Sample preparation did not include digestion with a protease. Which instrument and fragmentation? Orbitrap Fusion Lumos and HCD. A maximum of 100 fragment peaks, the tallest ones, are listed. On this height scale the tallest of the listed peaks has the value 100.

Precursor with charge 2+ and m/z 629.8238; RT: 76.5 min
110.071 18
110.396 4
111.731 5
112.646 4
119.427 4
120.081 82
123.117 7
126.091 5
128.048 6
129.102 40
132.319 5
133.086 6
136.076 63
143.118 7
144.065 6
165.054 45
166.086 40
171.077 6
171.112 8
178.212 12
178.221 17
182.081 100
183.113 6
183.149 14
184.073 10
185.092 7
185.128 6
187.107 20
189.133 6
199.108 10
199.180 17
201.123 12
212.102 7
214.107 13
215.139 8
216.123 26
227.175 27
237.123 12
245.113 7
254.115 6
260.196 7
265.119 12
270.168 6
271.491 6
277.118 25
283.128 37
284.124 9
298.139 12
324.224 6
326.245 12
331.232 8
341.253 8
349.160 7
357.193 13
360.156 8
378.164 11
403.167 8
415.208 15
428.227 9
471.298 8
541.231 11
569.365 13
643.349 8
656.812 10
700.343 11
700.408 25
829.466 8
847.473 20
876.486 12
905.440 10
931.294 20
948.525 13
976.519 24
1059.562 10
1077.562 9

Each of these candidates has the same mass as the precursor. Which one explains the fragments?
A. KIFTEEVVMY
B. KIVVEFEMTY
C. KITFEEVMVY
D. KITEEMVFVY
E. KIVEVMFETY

E, which is KIVEVMFETY. Matched b and y ions by option: 2 for A, 6 for B, 2 for C, 2 for D and 8 for E.

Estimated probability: 0.99
Annotated peaks: 120.081 imm. F | 136.076 imm. Y | 182.081 y1 | 265.119 y2-H2O | 283.128 y2 | 324.224 b3-NH3 | 341.253 b3 | 360.156 int EVM | 378.164 int FET | 541.231 y4-H2O | 569.365 b5 | 700.408 b6 | 829.466 b7-H2O | 847.473 b7 | 948.525 a8 | 976.519 b8 | 1059.562 b9-H2O | 1077.562 b9